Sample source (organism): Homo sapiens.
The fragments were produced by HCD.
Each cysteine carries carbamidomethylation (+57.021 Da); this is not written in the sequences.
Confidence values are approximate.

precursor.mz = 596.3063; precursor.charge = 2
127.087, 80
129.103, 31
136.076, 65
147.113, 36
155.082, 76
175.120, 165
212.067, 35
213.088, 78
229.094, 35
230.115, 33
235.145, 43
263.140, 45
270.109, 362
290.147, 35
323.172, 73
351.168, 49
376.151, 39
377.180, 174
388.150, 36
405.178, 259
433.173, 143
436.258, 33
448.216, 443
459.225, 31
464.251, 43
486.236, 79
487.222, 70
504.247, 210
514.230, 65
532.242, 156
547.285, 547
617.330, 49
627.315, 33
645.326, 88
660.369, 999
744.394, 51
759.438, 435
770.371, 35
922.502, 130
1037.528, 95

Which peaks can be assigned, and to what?
a2 at 127.087, immonium Y at 136.076, b2 at 155.082, y1 at 175.120, internal PD at 213.088, internal YV-CO at 235.145, internal YV at 263.140, b3 at 270.109, y2 at 290.147, internal PDY at 376.151, y3 at 377.180, a4 at 405.178, b4 at 433.173, y4 at 448.216, a5 at 504.247, b5-H2O at 514.230, b5 at 532.242, y5 at 547.285, a6 at 617.330, b6-H2O at 627.315, b6 at 645.326, y6 at 660.369, b7 at 744.394, y7 at 759.438, y8 at 922.502, y9 at 1037.528

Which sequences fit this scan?
GPDYVLVASDR - 99%

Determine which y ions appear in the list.
y1, y2, y3, y4, y5, y6, y7, y8 and y9.

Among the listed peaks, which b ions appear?
b2, b3, b4, b5, b6 and b7.

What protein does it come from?
Proteasome subunit beta type-2 (PSMB2, P49721), residues 9 to 19.